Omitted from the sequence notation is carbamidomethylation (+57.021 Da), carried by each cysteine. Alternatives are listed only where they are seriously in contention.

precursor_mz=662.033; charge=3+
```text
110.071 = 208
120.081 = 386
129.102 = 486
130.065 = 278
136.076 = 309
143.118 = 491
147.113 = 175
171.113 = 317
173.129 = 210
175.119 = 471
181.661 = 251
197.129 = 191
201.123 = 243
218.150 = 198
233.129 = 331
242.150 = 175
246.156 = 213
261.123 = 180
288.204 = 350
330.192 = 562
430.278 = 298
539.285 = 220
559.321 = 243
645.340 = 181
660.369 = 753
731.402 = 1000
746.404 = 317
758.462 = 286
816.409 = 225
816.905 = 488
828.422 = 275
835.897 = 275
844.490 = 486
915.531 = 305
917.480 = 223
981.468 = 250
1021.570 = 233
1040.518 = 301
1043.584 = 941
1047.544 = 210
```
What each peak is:
175.119  y1+ +R
246.156  y2+ +A
430.278  y4+ +LA
559.321  y5+ +E
660.369  y6+ +T
731.402  y7+ +A
844.490  y8+ +L
915.531  y9+ +A
1043.584  y11+ +GA
171.113  b2+ +AV
828.422  b9+
143.118  a2+
173.129  VT-CO internal
201.123  VT internal
242.150  IGA internal
Best candidate: AVVTGASQNIGAALATELAAR, confident
Mods: none
Theoretical neutral mass: 1983.0749 Da
Bonds covered: 11 of 20
Organism: Mycobacterium tuberculosis

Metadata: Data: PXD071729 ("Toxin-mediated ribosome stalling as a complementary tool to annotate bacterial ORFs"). The analysed material came from Mycobacterium tuberculosis H37Rv. Digestion: trypsin. Instrument: Orbitrap Eclipse.